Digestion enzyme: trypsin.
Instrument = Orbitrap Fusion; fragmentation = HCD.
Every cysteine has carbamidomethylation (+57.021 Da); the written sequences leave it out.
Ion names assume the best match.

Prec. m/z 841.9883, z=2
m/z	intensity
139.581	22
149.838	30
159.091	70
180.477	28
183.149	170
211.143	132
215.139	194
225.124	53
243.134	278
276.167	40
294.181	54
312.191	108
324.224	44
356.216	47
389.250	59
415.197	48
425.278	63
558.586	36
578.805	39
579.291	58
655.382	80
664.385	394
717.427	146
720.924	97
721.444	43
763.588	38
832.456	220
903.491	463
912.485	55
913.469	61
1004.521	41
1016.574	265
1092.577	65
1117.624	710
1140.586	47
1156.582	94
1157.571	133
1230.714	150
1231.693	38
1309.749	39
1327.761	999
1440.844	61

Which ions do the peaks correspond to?
LP-CO internal 183.149, LP internal 211.143, a2 215.139, b2-H2O 225.124, b2 243.134, y2 276.167, PIT-H2O internal 294.181, PIT internal 312.191, b3 356.216, y3 389.250, LPIT internal 425.278, y12-H2O 2+ 655.382, y12 2+ 664.385, y6 717.427, y13 2+ 720.924, y7 832.456, y8 903.491, y9 1016.574, y10 1117.624, y11 1230.714, y12-H2O 1309.749, y12 1327.761, y13 1440.844

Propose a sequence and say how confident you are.
EILPITLADQTVLTR, 99%

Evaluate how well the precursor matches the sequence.
Theory gives m/z 841.9880; the error is then +0.4 ppm.

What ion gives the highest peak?
Identity of m/z 1327.761: y12 - the last 12 residues (PITLADQTVLTR), charge 1+.